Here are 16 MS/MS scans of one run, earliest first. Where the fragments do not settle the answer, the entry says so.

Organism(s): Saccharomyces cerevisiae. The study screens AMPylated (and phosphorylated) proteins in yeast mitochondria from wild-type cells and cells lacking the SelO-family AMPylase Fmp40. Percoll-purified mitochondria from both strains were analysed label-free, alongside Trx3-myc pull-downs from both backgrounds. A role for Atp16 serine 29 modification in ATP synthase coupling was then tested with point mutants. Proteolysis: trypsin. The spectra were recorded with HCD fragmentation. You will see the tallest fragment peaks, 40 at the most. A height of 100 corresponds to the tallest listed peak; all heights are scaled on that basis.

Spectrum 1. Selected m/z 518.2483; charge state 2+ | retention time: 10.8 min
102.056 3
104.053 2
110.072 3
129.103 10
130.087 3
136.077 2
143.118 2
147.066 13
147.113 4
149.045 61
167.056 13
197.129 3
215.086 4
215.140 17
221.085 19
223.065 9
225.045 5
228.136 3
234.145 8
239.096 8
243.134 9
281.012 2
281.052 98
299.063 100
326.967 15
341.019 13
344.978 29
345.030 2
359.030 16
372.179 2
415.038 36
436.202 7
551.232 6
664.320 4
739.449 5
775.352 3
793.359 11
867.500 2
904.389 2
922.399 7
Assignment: LEEIDSDSK
Chance of being right: 90%
PTMs: none
Elemental formula: C42H70N10O20
Matched intensity: 17%
Cleavages seen: 7 of 8
Stretches of unproven order: S6-D7
Annotation: imm. E 102.056; y1-H2O 129.103; y1-NH3 130.087; y1 147.113; a2 215.140; y2 234.145; b2 243.134; b3 372.179; y4 436.202; y5 551.232; y6 664.320; y7-H2O 775.352; y7 793.359; y8-H2O 904.389; y8 922.399

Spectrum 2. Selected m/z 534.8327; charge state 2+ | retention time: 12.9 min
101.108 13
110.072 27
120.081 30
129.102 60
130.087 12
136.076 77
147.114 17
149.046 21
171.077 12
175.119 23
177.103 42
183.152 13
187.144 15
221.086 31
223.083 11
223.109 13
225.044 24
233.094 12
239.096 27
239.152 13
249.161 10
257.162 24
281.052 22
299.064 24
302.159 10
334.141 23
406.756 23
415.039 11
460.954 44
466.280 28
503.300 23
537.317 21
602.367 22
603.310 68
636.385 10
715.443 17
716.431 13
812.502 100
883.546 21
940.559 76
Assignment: KGAPLVTQVR
Chance of being right: 99%
PTMs: none
Elemental formula: C47H85N15O13
Matched intensity: 33%
Cleavages seen: 7 of 9
Stretches of unproven order: T7-V9
Annotation: a1 101.108; y1 175.119; b3-H2O 239.152; b3 257.162; y7++ 406.756; y4 503.300; y5 602.367; y6 715.443; y7 812.502; y8 883.546; y9 940.559

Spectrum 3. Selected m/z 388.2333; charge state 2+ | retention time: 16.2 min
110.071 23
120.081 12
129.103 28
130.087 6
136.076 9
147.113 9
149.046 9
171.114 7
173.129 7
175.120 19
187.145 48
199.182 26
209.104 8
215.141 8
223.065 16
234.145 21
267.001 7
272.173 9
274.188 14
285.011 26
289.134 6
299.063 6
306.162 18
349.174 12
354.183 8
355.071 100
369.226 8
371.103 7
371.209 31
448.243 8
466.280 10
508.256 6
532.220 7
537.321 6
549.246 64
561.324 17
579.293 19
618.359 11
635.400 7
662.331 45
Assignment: TILVDSK
Chance of being right: 99%
PTMs: none
Elemental formula: C34H62N8O12
Matched intensity: 22%
Cleavages seen: 5 of 6
Stretches of unproven order: T1-I2
Annotation: y1-H2O 129.103; y1-NH3 130.087; y1 147.113; a2 187.145; b2 215.141; y2 234.145; y3 349.174; y4 448.243; y5 561.324

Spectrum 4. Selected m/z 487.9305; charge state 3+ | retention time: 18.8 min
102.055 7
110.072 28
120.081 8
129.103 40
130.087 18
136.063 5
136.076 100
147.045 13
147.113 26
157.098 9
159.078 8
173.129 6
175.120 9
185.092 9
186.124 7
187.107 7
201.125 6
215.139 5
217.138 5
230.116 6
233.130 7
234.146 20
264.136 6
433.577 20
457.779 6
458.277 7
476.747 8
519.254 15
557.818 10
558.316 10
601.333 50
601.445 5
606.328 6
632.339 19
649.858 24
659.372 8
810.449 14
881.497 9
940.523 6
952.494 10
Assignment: YPSAEVRPSQLSK
Chance of being right: 99%
PTMs: none
Elemental formula: C64H104N18O21
Matched intensity: 67%
Cleavages seen: 7 of 12
Stretches of unproven order: A4-E5, V6-R7, P8-L11
Annotation: imm. E 102.055; y1-H2O 129.103; y1-NH3 130.087; imm. Y 136.076; y1 147.113; int PS-CO 157.098; int SA 159.078; int LS-CO 173.129; int PS 185.092; int LS 201.125; a2 233.130; y2 234.146; y12+++ 433.577; y8++ 457.779; y8++ M+1 458.277; y10++ 557.818; y10++ M+1 558.316; y11++ 601.333; y12++ 649.858; y6 659.372

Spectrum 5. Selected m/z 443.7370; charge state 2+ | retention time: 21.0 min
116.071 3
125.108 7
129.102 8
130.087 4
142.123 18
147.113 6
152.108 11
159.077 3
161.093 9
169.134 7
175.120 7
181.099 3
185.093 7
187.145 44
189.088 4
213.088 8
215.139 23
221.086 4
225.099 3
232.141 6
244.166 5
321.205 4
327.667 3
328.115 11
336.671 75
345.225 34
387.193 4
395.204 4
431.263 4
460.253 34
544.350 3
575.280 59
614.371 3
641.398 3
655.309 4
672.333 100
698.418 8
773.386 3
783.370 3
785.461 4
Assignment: LTPDDIGR
Chance of being right: 99%
PTMs: none
Elemental formula: C37H63N11O14
Matched intensity: 76%
Cleavages seen: 7 of 7
Stretches of unproven order: none
Annotation: y1 175.120; int PD-CO 185.093; a2 187.145; int PD 213.088; b2 215.139; y2 232.141; y6-H2O++ 327.667; int PDD 328.115; y6++ 336.671; y3 345.225; y7++ 387.193; y4 460.253; y5 575.280; y6-NH3 655.309; y6 672.333; y7 773.386
Another precursor seems to contribute: TSGPLGLNK (2+, m/z 443.76): y1 147.113; b2 189.088; y4 431.263; y5 544.350; y6 641.398; y7 698.418

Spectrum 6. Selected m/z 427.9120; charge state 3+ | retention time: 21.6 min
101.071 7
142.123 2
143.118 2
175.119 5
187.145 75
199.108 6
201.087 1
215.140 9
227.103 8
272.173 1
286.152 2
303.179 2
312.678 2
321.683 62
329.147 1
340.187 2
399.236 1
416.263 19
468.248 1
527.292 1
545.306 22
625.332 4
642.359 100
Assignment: no reliable match

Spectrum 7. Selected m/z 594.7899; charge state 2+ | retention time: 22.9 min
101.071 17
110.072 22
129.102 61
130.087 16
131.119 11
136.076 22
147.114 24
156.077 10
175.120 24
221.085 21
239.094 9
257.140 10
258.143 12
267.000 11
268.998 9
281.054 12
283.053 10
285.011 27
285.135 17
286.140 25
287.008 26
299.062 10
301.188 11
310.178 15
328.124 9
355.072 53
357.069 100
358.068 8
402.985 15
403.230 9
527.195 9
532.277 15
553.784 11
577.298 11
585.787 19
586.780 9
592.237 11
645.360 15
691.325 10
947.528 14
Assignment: QGPNM[+15.9949]LEIDR
Chance of being right: 90%
PTMs: oxidation on M5
Elemental formula: C48H81N15O18S
Matched intensity: 14%
Cleavages seen: 4 of 9
Stretches of unproven order: Q1-M5, I8-D9
Annotation: a1 101.071; y1 175.120; y3 403.230; b5-NH3 527.195; y4 532.277; prec-H2O++ 585.787; y5 645.360

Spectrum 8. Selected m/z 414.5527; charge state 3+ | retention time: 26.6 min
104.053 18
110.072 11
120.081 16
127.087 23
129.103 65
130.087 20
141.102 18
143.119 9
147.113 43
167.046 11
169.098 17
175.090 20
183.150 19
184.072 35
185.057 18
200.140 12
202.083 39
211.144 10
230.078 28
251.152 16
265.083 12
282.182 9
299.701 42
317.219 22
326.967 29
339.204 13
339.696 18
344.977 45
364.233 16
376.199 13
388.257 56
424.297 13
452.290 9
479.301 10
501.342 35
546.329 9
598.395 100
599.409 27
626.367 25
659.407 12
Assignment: IHLPMEDMKK
Chance of being right: 90%
PTMs: none
Elemental formula: C54H92N14O15S2
Matched intensity: 20%
Cleavages seen: 3 of 9
Stretches of unproven order: I1-H2, P4-K9
Annotation: imm. M 104.053; imm. H 110.072; y1-H2O 129.103; y1-NH3 130.087; y1 147.113; b2 251.152; b3 364.233
Another precursor seems to contribute: NDPIAGLK (2+, m/z 414.24): b2 230.078; y3 317.219; y4 388.257; y5 501.342; y6 598.395

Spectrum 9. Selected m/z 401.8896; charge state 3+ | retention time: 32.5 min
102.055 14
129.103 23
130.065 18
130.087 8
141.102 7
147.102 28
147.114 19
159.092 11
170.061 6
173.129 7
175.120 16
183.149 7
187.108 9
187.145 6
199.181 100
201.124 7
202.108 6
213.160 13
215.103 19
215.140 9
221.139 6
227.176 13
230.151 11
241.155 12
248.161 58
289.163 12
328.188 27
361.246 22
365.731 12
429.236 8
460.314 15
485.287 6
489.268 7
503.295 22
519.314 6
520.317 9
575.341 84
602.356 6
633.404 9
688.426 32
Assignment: KGLWSETLNR
Chance of being right: 90%
PTMs: none
Elemental formula: C53H86N16O16
Matched intensity: 12%
Cleavages seen: 4 of 9
Stretches of unproven order: K1-W4, S5-E6, T7-L8
Annotation: imm. E 102.055; b3-H2O++ 141.102; imm. W 159.092; y1 175.120; y2 289.163; b4 485.287; y4 503.295
Another precursor seems to contribute: LIDVITK (2+, m/z 401.26): y1 147.114; b2 227.176; y2 248.161; y3 361.246; y4 460.314; y5 575.341; y6 688.426

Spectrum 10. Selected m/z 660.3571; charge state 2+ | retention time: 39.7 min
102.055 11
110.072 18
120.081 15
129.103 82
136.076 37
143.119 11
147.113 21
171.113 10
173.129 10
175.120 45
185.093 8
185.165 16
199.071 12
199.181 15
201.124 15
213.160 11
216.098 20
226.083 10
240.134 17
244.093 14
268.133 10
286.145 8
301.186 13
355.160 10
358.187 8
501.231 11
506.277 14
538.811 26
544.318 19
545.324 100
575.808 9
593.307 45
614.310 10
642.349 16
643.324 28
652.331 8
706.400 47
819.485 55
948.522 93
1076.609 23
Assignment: NEKELLSTVMR
Chance of being right: 99%
PTMs: none
Elemental formula: C55H98N16O19S
Matched intensity: 48%
Cleavages seen: 7 of 10
Stretches of unproven order: N1-E2, T8-M10
Annotation: imm. E 102.055; int LS-CO 173.129; y1 175.120; int LS 201.124; a2 216.098; b2-H2O 226.083; b2 244.093; b3-NH3 355.160; b4 501.231; y4 506.277; y9++ 538.811; y5 593.307; b5 614.310; y6 706.400; y7 819.485; y8 948.522; y9 1076.609

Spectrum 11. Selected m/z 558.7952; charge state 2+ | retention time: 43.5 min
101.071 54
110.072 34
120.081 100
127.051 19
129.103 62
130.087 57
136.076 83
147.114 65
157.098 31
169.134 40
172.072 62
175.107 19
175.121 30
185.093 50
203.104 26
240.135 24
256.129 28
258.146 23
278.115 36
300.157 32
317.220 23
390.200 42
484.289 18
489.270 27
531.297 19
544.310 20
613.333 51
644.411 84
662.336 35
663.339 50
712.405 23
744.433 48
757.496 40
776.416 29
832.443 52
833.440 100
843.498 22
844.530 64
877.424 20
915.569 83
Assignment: GNIGLMLNER
Chance of being right: 90%
PTMs: none
Elemental formula: C46H81N15O15S
Matched intensity: 11%
Cleavages seen: 5 of 9
Stretches of unproven order: G1-N2, G4-L5, L7-E9
Annotation: b2 172.072; y1 175.121; y4 531.297; y5 662.336; y7 832.443
Another precursor seems to contribute: TTASLGSVIIR (2+, m/z 559.33): b2 203.104; y6 644.411; y7 757.496; y8 844.530; y9 915.569

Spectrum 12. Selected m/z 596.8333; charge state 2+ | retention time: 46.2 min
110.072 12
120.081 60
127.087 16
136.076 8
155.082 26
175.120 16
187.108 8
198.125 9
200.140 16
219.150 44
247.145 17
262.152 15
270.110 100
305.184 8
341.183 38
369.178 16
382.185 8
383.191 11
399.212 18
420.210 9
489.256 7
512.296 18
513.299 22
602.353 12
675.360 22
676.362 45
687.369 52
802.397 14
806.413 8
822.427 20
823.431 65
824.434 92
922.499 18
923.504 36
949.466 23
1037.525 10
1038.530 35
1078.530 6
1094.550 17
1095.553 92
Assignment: NLSYLPITGSK
Chance of being right: 60%
Competing matches: LEKFWSNLR, 10%
Annotation for the first candidate: imm. Y 136.076; a2 200.140; y6 602.353

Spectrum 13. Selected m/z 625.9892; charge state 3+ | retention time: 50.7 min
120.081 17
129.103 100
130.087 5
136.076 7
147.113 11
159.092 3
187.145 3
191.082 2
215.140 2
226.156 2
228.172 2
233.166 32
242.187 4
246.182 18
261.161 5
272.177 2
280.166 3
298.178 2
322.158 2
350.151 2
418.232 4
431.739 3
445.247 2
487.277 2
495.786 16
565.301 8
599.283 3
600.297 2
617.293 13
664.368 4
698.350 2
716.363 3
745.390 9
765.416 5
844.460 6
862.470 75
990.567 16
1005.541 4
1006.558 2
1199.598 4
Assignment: LTYWISELDDKDHIK
Chance of being right: 60%
Annotation: y1-H2O 129.103; y1-NH3 130.087; imm. Y 136.076; y1 147.113; imm. W 159.092; a2 187.145; b2 215.140; y2-H2O 242.187; y10++ 600.297; y10 1199.598

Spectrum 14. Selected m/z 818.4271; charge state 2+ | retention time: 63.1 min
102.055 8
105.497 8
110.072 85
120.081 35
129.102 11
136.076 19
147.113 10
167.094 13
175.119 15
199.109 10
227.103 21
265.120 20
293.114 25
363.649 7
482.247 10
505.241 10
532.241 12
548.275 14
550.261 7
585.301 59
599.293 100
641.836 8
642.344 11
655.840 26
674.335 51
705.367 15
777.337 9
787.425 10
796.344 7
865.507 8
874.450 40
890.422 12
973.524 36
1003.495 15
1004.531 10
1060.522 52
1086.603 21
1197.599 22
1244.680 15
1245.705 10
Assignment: EYVSALVSIPSPMSR
Chance of being right: 99%
PTMs: none
Elemental formula: C72H118N18O23S
Matched intensity: 32%
Cleavages seen: 8 of 14
Stretches of unproven order: E1-Y2, S4-A5, P10-S14
Annotation: a1 102.055; imm. Y 136.076; y1 175.119; a2 265.120; b2 293.114; b5-H2O 532.241; b5 550.261; y6 674.335; y7 787.425; y8 874.450; y9 973.524; y10 1086.603; y12 1244.680

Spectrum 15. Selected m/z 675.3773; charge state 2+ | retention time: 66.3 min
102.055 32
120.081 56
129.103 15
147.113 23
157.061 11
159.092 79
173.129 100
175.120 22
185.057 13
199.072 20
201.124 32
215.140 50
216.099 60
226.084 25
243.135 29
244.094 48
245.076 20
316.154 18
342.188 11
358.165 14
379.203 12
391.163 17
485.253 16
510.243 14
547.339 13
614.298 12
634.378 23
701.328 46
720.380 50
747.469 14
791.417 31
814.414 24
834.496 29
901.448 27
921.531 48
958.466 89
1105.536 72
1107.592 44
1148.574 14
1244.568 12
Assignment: LEWSSLSSLSIK
Chance of being right: 90%
PTMs: none
Elemental formula: C61H100N14O20
Matched intensity: 28%
Cleavages seen: 7 of 11
Stretches of unproven order: L1-E2, S8-I11
Annotation: imm. E 102.055; y1-H2O 129.103; y1 147.113; imm. W 159.092; a2 215.140; b2 243.135; y5 547.339; y6 634.378; y7 747.469; y8 834.496; y9 921.531
Another precursor seems to contribute: NEFGSLSEYFR (2+, m/z 674.82): y1 175.120; b2 244.094; b3 391.163; y3 485.253; y4 614.298; y5 701.328; y6 814.414; y7 901.448; y8 958.466; y9 1105.536

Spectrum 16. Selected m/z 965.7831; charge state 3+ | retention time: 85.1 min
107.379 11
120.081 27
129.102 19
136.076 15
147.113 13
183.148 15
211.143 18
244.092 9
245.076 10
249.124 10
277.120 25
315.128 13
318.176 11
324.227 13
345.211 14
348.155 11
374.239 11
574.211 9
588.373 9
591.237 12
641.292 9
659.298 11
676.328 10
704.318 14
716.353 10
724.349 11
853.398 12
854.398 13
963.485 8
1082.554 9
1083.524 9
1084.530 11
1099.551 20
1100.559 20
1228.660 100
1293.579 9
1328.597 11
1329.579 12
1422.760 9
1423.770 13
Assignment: SDLHSALEMVDEIYDTNSTVEDIGNK
Chance of being right: 60%
Annotation: y1-H2O 129.102; imm. Y 136.076; y1 147.113; y3 318.176; b7 724.349; b8 853.398; b8 M+1 854.398; b10 1083.524; b10 M+1 1084.530